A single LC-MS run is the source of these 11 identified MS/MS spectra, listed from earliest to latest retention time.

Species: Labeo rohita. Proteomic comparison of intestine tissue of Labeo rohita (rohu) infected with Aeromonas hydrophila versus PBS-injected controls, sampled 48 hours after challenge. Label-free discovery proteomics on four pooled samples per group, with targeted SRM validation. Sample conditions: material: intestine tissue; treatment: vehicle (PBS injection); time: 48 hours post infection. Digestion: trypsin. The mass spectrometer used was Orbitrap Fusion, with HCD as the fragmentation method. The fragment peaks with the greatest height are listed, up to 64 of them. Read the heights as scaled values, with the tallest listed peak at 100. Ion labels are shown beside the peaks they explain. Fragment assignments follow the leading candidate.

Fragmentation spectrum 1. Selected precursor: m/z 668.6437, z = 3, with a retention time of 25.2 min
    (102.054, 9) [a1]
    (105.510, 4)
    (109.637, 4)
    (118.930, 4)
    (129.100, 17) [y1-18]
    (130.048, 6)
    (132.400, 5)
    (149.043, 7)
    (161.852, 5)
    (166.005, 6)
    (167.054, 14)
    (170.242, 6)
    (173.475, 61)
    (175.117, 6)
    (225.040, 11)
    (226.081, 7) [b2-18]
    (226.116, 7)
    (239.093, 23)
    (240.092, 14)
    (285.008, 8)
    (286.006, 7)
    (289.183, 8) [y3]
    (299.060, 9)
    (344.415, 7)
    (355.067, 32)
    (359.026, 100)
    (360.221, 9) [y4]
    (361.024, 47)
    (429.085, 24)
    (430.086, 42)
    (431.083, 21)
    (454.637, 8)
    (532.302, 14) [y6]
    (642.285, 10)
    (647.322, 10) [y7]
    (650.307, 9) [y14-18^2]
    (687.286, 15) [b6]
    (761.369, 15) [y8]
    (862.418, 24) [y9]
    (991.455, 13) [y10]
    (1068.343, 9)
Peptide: ENKEDAPAGTETNDTAAAAK
P(correct): 0.90
Close rivals: nothing close
Precursor error: +0.7 ppm
Explained intensity: 23%
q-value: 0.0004
Neutral mass: 2002.909 Da

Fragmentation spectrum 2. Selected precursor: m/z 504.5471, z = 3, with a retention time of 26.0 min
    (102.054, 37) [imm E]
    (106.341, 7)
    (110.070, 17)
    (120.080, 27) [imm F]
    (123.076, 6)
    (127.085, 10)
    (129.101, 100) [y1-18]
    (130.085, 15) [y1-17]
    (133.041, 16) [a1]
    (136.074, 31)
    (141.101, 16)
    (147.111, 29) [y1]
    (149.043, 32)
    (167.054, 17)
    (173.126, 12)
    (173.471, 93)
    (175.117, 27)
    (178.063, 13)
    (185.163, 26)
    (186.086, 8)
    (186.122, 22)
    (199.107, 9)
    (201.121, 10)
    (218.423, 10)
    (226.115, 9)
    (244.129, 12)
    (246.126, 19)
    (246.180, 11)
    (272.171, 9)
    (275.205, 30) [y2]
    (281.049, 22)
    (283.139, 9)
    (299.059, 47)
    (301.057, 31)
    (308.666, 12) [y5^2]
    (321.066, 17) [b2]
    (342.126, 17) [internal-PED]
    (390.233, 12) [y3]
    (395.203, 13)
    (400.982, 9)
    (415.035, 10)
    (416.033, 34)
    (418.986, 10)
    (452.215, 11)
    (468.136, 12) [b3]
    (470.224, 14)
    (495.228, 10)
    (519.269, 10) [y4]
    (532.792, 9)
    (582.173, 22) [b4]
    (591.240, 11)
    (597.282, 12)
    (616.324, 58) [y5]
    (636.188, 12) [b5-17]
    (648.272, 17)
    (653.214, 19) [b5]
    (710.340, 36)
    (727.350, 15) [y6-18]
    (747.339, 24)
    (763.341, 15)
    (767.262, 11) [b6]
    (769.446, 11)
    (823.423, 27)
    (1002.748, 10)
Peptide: C[Carbamidomethyl]C[Carbamidomethyl]FNANEPEDKK
P(correct): 0.99
Close rivals: nothing close
Precursor error: +0.9 ppm
Explained intensity: 37%
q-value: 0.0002
Neutral mass: 1510.619 Da

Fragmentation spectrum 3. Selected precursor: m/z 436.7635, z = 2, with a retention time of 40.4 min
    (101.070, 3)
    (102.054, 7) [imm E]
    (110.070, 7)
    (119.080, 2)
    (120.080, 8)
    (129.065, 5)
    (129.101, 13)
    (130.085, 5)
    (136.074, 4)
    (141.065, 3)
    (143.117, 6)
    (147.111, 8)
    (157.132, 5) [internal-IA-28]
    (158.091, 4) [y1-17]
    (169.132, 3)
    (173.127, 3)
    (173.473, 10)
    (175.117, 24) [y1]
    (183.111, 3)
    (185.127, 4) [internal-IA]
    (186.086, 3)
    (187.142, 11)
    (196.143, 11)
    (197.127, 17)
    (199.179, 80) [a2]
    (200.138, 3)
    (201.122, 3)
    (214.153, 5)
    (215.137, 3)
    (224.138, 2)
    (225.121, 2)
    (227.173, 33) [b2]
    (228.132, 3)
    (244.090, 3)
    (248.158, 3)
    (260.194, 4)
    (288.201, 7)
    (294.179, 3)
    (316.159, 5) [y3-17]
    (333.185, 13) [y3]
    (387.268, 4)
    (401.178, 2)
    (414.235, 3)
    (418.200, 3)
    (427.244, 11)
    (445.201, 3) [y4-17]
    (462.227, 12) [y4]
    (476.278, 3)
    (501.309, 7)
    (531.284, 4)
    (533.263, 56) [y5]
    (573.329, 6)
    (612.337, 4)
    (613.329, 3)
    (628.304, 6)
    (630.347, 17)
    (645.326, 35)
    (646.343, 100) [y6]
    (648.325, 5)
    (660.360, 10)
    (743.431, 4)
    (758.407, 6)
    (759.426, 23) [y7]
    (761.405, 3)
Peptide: ILIAEGTR
P(correct): 0.99
Close rivals: nothing close
Precursor error: -0.3 ppm
Explained intensity: 55%
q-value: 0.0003
Neutral mass: 871.512 Da

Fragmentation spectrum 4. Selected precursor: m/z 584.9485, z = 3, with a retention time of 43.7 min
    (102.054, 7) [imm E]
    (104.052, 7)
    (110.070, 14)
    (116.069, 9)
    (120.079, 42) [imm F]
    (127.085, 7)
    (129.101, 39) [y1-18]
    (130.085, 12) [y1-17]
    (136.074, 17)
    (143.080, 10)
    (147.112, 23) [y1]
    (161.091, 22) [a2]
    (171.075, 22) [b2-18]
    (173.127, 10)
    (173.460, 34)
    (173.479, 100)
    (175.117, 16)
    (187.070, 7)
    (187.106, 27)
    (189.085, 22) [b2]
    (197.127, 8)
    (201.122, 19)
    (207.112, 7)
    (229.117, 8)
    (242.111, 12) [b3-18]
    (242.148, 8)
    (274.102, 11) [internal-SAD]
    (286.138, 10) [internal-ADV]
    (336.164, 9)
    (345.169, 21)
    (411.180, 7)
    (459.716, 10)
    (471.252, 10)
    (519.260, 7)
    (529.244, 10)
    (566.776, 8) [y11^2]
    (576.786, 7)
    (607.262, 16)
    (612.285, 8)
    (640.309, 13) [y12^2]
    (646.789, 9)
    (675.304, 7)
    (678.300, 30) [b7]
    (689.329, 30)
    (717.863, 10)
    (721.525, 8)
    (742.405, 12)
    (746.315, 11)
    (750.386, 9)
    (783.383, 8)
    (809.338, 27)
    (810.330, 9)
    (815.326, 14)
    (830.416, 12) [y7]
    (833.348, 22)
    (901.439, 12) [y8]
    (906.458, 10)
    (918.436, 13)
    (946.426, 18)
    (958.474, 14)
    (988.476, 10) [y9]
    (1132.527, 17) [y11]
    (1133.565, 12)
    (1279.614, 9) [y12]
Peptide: TSADVFGSSADEPDVKK
P(correct): 0.90
Close rivals: nothing close
Precursor error: +1.3 ppm
Explained intensity: 34%
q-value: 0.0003
Neutral mass: 1751.824 Da

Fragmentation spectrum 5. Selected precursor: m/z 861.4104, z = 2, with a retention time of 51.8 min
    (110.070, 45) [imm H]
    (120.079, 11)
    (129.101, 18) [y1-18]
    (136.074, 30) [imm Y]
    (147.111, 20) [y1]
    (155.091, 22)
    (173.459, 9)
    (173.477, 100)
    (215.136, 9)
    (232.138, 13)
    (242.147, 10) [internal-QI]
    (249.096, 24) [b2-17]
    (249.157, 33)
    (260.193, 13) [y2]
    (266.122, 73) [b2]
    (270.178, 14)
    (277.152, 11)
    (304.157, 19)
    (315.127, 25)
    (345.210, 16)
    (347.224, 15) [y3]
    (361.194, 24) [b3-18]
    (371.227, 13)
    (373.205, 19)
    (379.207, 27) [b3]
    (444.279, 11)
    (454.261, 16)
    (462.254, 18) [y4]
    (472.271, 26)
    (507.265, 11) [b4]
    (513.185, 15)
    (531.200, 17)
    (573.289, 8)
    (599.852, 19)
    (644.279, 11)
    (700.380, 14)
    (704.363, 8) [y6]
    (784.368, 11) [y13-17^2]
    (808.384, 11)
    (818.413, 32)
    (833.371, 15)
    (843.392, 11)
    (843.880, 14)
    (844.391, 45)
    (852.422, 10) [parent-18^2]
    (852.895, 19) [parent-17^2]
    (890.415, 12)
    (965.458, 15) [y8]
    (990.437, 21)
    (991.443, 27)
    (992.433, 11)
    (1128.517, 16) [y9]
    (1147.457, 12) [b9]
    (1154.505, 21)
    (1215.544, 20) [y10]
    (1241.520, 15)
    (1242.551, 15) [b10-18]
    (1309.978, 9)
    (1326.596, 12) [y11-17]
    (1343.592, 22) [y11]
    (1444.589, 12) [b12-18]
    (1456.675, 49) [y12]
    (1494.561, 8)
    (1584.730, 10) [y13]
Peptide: HQIQSYTC[Carbamidomethyl]EIDSLK
P(correct): 0.99
Close rivals: nothing close
Precursor error: -1.6 ppm
Explained intensity: 44%
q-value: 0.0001
Neutral mass: 1720.806 Da

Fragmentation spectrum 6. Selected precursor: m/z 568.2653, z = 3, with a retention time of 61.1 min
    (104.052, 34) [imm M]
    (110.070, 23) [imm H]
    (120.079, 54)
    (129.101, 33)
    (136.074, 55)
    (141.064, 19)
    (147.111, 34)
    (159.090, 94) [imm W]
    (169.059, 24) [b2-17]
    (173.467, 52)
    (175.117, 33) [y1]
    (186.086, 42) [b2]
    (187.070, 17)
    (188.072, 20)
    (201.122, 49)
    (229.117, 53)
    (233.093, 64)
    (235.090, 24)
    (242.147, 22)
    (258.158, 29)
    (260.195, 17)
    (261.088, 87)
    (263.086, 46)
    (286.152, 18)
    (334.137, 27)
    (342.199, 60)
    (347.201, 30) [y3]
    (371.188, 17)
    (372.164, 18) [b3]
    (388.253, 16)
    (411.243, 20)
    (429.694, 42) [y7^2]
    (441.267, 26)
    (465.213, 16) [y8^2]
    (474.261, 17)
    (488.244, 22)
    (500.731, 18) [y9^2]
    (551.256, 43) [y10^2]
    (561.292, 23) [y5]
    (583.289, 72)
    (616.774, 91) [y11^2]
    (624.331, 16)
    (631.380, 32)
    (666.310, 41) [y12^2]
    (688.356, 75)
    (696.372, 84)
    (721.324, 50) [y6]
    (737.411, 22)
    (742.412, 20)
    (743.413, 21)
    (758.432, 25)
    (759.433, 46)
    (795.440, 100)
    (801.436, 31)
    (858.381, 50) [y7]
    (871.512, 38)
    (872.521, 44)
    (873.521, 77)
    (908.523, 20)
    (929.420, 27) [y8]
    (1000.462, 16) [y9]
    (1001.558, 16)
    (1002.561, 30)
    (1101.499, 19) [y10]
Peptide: ANWVMTAAHC[Carbamidomethyl]VDTAR
P(correct): 0.99
Close rivals: nothing close
Precursor error: +1.5 ppm
Explained intensity: 30%
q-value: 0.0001
Neutral mass: 1701.774 Da

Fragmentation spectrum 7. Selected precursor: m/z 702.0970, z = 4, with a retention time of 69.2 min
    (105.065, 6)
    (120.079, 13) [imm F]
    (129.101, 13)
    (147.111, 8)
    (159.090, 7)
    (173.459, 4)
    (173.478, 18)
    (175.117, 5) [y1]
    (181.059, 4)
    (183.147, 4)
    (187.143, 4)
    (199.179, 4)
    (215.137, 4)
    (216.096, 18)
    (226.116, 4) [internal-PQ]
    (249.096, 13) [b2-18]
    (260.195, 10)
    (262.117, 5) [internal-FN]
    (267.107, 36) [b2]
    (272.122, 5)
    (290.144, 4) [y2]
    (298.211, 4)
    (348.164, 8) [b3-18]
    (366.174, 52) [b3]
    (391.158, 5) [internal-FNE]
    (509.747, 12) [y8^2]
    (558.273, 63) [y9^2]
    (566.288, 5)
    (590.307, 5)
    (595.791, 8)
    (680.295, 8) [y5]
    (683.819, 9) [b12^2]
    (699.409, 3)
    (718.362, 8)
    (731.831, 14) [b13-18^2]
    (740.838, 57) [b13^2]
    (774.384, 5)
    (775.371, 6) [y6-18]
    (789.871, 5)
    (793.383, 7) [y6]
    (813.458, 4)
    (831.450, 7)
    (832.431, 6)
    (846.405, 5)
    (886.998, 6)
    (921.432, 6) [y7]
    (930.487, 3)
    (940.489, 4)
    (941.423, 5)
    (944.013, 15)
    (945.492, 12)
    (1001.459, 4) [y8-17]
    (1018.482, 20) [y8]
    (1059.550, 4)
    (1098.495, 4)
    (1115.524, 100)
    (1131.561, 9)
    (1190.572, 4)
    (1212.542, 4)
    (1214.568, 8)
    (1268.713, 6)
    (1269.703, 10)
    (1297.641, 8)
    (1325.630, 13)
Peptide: EHVPEDFRPTTGNPLPPQIFNEDR
P(correct): 0.90
Close rivals: nothing close
Precursor error: +2.5 ppm
Explained intensity: 48%
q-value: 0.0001
Neutral mass: 2804.359 Da

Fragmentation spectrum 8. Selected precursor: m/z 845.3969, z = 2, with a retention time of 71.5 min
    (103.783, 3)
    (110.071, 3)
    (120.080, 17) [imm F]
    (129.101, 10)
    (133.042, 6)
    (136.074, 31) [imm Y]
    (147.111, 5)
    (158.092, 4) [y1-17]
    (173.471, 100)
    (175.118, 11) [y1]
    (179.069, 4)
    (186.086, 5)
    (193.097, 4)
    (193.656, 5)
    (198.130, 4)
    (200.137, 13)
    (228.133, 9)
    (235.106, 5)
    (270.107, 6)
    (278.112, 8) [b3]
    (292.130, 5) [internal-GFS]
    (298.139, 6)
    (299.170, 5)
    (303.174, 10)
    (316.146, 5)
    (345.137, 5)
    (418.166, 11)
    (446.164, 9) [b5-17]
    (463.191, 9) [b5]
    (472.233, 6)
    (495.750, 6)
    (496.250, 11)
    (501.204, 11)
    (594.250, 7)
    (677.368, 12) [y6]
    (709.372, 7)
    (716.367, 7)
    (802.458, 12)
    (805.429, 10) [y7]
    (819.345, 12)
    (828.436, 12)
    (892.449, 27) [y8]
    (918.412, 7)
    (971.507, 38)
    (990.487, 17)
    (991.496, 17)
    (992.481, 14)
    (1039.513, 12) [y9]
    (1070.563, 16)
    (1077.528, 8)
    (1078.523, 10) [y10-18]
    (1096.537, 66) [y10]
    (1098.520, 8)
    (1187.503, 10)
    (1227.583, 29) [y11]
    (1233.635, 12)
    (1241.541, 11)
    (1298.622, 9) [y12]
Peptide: GGYNAMGFSQGGQFLR
P(correct): 0.99
Close rivals: nothing close
Precursor error: +3.7 ppm
Explained intensity: 36%
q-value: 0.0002
Neutral mass: 1688.779 Da

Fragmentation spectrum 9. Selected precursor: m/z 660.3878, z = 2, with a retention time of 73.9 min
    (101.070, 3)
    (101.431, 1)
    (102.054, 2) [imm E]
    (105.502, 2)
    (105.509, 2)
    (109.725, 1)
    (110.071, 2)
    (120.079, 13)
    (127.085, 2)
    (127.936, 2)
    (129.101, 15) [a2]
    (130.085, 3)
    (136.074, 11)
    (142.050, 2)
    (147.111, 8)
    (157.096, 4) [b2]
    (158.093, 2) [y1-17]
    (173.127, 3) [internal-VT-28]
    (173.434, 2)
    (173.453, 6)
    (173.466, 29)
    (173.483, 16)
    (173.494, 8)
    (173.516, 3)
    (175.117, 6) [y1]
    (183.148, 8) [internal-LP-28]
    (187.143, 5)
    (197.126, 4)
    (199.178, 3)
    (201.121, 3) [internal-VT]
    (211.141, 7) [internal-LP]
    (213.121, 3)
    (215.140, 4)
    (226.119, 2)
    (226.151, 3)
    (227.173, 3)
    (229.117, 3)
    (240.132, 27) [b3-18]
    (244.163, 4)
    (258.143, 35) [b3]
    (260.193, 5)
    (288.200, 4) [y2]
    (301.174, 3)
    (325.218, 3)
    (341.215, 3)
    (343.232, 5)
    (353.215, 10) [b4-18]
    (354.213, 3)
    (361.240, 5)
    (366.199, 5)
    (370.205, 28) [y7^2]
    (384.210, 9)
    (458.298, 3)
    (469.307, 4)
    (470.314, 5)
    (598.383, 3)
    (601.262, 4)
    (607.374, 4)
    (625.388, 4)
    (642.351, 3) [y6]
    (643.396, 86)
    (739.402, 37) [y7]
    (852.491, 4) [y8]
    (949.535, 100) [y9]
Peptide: GVTLPLPPAGELR
P(correct): 0.99
Close rivals: nothing close
Precursor error: +0.1 ppm
Explained intensity: 50%
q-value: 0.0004
Neutral mass: 1318.761 Da

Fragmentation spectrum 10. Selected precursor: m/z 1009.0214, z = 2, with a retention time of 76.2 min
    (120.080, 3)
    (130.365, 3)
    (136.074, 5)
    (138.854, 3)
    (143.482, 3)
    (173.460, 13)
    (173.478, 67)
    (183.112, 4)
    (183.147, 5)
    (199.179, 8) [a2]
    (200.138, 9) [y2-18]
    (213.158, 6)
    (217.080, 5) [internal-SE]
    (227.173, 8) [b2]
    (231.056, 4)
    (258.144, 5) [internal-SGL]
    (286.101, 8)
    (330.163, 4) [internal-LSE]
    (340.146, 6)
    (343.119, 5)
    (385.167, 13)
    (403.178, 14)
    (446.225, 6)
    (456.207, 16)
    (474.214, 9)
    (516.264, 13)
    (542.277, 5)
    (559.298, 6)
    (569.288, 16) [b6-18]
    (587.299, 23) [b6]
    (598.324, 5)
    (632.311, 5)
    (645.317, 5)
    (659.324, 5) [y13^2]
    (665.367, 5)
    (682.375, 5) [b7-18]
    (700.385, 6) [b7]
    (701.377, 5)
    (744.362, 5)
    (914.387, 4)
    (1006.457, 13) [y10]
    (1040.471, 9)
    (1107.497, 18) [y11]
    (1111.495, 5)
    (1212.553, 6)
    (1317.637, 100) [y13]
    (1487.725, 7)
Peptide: ILSESGLPITSATDLDDAAK
P(correct): 0.90
Close rivals: nothing close
Precursor error: +1.0 ppm
Explained intensity: 45%
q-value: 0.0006
Neutral mass: 2016.028 Da

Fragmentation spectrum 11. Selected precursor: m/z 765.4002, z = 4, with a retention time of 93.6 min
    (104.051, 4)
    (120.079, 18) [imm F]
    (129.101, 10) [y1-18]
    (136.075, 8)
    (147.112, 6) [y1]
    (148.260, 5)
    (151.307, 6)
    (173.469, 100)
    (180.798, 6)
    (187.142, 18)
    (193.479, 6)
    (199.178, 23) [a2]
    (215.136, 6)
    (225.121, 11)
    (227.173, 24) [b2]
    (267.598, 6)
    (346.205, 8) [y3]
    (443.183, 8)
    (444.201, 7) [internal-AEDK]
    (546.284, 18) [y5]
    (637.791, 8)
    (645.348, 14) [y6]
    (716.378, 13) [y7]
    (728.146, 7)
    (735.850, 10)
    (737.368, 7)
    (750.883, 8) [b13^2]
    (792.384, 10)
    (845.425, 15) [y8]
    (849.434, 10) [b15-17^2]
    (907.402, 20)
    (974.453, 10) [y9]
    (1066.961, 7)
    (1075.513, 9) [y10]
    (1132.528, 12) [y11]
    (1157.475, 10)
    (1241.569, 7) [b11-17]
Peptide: IIFPTAEDKDQELITVIGTEEAVAEAQK
P(correct): 0.90
Close rivals: nothing close
Precursor error: -1.3 ppm
Explained intensity: 45%
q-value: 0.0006
Neutral mass: 3057.572 Da